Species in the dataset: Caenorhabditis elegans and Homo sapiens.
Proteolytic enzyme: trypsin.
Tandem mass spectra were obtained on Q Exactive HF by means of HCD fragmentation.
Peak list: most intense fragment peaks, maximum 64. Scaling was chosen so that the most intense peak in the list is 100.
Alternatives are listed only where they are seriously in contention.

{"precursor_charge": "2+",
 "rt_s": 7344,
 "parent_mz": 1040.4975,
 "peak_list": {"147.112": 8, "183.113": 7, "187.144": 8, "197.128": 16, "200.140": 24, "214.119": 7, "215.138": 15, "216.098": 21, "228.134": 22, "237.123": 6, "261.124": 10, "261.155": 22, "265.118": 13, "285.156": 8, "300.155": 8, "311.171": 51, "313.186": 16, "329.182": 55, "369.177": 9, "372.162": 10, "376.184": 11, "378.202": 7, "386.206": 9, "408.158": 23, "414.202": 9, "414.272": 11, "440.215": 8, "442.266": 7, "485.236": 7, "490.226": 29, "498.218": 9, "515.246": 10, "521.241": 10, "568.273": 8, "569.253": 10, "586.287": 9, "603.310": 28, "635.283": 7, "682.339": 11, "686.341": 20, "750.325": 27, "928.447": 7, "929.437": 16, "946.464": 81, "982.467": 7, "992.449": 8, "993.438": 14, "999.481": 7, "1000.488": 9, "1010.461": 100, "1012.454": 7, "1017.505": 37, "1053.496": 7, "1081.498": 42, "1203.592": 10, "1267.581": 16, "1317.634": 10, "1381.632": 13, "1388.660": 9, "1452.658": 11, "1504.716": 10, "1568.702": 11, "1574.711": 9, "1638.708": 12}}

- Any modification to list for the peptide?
  Yes. Mods: oxidation on M13.

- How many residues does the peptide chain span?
  The peptide has 18 residues.

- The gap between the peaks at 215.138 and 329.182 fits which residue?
  A gap of 114.044 fits asparagine (N), residue mass 114.043.

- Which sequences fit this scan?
  ITNLGEANWAPYM[Oxidation]LNDNK
ID confidence: 99%

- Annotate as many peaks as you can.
  - 147.112: y1
- 187.144: a2
- 197.128: b2-H2O
- 200.140: NL-CO internal
- 215.138: b2
- 216.098: TN internal
- 228.134: NL internal
- 261.124: PY internal
- 261.155: y2
- 285.156: NLG internal
- 300.155: LGE internal
- 311.171: b3-H2O
- 329.182: b3
- 376.184: y3
- 386.206: TNLG internal
- 408.158: PYM[Oxidation] internal
- 414.272: a4
- 442.266: b4
- 490.226: y4
- 521.241: PYM[Oxidation]L internal
- 586.287: y5-NH3
- 603.310: y5
- 635.283: PYM[Oxidation]LN internal
- 682.339: b7-NH3
- 946.464: y8-CH4SO
- 982.467: b9-NH3
- 992.449: y8-H2O
- 993.438: y8-NH3
- 999.481: b9
- 1010.461: y8
- 1017.505: y9-CH4SO
- 1053.496: b10-NH3
- 1081.498: y9
- 1267.581: y10
- 1381.632: y11
- 1388.660: y12-CH4SO
- 1452.658: y12
- 1638.708: y14

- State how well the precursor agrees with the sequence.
  Error +3.5 ppm vs. calculated m/z 1040.4938.

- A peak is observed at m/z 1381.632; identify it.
  m/z 1381.632 is identified as y11, representing the last 11 residues (NWAPYMLNDNK), charge 1+.

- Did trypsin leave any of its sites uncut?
  It has none.